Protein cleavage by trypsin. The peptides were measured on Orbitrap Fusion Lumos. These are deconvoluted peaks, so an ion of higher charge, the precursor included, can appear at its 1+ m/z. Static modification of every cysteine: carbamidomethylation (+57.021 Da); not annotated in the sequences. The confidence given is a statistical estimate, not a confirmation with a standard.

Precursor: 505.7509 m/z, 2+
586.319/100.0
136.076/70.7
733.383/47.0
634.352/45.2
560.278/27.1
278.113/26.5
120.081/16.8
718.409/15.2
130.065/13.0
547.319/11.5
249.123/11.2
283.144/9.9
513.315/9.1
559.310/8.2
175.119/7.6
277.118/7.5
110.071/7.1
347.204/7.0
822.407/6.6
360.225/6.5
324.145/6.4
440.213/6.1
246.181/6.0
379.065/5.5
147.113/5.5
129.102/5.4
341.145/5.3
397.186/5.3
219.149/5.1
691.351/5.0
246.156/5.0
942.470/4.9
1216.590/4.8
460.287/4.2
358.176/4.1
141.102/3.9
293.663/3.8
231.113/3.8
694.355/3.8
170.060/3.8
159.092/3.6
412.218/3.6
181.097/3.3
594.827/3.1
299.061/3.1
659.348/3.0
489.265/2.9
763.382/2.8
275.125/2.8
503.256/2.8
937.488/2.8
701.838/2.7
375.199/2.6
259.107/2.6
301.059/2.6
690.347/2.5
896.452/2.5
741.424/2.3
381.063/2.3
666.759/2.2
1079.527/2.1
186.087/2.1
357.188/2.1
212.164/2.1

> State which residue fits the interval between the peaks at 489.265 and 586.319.
Observed 97.054, residue mass 97.053, matched to proline (P).

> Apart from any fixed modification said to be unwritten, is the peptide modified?
Modifications to report: none.

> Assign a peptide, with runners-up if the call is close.
GGYFPENVK
Reliability: 0.99

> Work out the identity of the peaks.
586.32 [y5], 136.08 [immonium Y], 733.38 [y6], 278.11 [b3], 120.08 [immonium F], 360.23 [y3], 440.21 [y7-17^2], 246.18 [y2], 147.11 [y1], 129.10 [y1-18], 341.15 [PEN internal], 293.66 [y5^2], 489.27 [y4], 896.45 [y7]